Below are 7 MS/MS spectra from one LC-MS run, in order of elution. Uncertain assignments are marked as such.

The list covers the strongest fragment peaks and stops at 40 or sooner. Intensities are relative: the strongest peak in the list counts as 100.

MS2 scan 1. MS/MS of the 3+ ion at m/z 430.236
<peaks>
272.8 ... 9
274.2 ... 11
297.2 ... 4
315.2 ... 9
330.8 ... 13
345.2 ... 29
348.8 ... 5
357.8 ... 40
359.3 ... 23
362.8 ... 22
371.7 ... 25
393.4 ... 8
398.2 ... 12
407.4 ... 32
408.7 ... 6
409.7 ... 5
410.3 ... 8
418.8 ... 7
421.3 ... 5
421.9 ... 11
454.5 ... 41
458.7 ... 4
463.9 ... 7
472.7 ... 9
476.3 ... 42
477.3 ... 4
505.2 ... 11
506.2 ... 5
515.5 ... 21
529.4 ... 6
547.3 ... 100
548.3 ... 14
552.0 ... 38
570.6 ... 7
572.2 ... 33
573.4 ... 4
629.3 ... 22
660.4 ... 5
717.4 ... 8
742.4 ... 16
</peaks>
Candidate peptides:
  VKAQMAIAEEAK (likely)
Precursor neutral mass: 1287.686 Da
Fragment ions: 274.2 [y5++], 315.2 [b6++], 330.8 [y6++], 362.8 [b7-H2O++], 371.7 [b7++], 398.2 [b8-H2O++], 407.4 [b8++], 410.3 [b4-NH3], 476.3 [y4], 477.3 [y4 13C], 529.4 [y5-H2O], 547.3 [y5], 548.3 [y5 13C], 572.2 [b11++], 629.3 [b6], 660.4 [y6], 742.4 [b7]

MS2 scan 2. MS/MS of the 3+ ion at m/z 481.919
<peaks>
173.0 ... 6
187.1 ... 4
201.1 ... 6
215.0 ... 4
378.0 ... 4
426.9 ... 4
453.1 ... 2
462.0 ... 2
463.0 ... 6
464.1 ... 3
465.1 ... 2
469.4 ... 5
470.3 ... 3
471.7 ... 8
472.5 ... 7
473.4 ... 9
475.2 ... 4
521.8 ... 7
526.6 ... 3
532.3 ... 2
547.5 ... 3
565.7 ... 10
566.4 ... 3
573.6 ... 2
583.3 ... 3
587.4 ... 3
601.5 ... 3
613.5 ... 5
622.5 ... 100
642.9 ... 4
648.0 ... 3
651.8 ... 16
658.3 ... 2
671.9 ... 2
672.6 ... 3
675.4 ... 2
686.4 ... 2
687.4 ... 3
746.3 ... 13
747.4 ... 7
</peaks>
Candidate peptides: unassigned
Precursor neutral mass: 1442.735 Da

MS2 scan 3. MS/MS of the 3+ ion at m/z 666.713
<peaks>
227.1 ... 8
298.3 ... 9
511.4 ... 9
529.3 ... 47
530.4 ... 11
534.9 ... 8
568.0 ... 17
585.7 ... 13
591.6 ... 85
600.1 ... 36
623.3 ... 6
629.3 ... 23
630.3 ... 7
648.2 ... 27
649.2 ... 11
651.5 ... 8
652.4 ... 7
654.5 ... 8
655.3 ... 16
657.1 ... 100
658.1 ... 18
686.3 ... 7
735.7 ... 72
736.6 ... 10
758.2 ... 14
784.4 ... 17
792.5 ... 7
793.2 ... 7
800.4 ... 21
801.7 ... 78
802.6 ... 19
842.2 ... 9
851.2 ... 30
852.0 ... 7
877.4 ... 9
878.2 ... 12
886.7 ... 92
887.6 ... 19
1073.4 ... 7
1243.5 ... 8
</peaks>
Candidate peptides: not identified
Precursor neutral mass: 1997.117 Da

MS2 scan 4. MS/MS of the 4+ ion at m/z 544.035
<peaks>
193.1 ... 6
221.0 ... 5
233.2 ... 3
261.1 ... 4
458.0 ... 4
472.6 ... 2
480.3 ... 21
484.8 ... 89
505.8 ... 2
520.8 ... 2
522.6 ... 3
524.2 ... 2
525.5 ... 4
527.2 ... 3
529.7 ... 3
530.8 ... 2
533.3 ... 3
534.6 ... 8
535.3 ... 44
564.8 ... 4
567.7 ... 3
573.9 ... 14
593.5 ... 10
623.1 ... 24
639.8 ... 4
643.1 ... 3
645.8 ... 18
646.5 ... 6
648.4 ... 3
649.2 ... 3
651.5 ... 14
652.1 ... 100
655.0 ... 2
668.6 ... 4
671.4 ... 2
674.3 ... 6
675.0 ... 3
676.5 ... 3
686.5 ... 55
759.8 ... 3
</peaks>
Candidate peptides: unassigned
Precursor neutral mass: 2172.111 Da

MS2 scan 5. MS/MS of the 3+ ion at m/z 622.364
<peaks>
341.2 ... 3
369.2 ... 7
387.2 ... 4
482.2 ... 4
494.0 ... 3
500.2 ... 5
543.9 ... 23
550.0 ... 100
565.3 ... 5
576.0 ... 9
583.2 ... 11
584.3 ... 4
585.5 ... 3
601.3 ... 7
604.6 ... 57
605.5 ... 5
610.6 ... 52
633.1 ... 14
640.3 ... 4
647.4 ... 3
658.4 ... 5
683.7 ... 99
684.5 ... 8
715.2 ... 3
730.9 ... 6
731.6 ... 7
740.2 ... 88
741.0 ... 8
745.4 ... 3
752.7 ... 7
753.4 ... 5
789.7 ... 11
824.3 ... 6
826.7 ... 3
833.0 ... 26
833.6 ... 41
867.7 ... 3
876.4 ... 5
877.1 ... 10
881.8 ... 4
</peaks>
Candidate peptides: not identified
Precursor neutral mass: 1864.070 Da

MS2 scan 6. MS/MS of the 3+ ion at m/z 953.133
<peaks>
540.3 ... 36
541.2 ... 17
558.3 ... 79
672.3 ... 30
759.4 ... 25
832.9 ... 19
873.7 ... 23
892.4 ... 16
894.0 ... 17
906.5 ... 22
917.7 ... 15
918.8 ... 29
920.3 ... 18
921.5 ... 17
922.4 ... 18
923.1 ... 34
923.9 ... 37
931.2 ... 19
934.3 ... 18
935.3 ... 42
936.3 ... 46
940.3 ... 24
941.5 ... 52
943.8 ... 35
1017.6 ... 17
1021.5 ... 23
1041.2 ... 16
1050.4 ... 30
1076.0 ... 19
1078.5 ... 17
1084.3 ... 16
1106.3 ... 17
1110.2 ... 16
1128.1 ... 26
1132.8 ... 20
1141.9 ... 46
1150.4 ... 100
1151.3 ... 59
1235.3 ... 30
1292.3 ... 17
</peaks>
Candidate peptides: not identified
Precursor neutral mass: 2856.377 Da

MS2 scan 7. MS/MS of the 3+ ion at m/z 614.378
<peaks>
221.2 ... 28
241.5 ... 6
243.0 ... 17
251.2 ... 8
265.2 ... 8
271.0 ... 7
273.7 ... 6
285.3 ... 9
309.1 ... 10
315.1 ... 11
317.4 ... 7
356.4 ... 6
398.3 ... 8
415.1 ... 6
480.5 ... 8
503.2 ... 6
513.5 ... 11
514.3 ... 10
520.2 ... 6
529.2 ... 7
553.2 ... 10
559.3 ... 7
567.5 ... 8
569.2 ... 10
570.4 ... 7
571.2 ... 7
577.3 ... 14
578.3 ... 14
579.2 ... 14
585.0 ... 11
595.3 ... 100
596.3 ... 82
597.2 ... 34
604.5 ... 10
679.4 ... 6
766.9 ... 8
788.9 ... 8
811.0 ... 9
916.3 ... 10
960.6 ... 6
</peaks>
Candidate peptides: none found
Precursor neutral mass: 1840.112 Da

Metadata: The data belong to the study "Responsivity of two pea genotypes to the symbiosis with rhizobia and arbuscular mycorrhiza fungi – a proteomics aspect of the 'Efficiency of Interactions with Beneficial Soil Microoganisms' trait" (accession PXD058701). Species: Lathyrus oleraceus. The study compares root proteome responses of a highly symbiotically responsive pea genotype (k-8274) and a low-responsive genotype (k-3358) grown in non-sterile soil. Plants were left uninoculated, given mineral nitrogen, inoculated with rhizobia, or co-inoculated with rhizobia and arbuscular mycorrhizal fungi, and roots were harvested after four weeks. This deposit holds only a subset of runs (control and rhizobia plus AMF). The sample: strain: k-3358 (low responsive); material: root; treatment: non-inoculated control; time: 4 weeks growth; medium: non-sterile soil. Proteins were proteolysed with trypsin. Acquisition details: instrument LTQ Orbitrap, fragmentation CID. Fragments were measured at unit resolution, so match them within 0.5 m/z.